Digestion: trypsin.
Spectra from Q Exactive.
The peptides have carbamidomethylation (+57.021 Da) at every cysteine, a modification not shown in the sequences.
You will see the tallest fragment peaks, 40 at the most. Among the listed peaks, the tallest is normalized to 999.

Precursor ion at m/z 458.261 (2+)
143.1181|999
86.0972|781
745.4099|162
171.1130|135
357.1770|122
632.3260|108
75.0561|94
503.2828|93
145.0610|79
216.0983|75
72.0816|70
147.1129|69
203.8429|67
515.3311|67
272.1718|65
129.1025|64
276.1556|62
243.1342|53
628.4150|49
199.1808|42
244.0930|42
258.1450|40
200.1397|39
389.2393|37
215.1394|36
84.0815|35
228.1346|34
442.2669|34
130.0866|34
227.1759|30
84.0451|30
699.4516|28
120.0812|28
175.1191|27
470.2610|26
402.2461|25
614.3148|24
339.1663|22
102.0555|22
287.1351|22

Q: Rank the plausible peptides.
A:
  GILENIEK (0.99)

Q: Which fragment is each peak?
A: 147.11 -> y1 +K | 276.16 -> y2 +E | 389.24 -> y3 +I | 503.28 -> y4 +N | 632.33 -> y5 +E | 745.41 -> y6 +L | 171.11 -> b2 +GI | 129.10 -> y1-H2O | 130.09 -> y1-NH3 | 258.15 -> y2-H2O | 614.31 -> y5-H2O | 143.12 -> a2 | 199.18 -> int(IL-CO) | 200.14 -> int(NI-CO) | 215.14 -> int(LE-CO) | 216.10 -> int(EN-CO) | 227.18 -> int(IL) | 228.13 -> int(NI) | 243.13 -> int(LE) | 244.09 -> int(EN) | 339.17 -> int(LEN-H2O) | 357.18 -> int(LEN) | 470.26 -> int(ILEN) | 84.05 -> Imm-E-H2O | 84.08 -> Imm-K-NH3 | 86.10 -> Imm-L/I | 102.06 -> Imm-E

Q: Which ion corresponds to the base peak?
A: The signal at m/z 143.1181 is annotated a2: the first 2 residues (GI), charge 1+, minus CO.

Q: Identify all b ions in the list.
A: b2.

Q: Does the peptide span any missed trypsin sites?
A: There are none.

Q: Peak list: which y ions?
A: y1, y2, y3, y4, y5 and y6.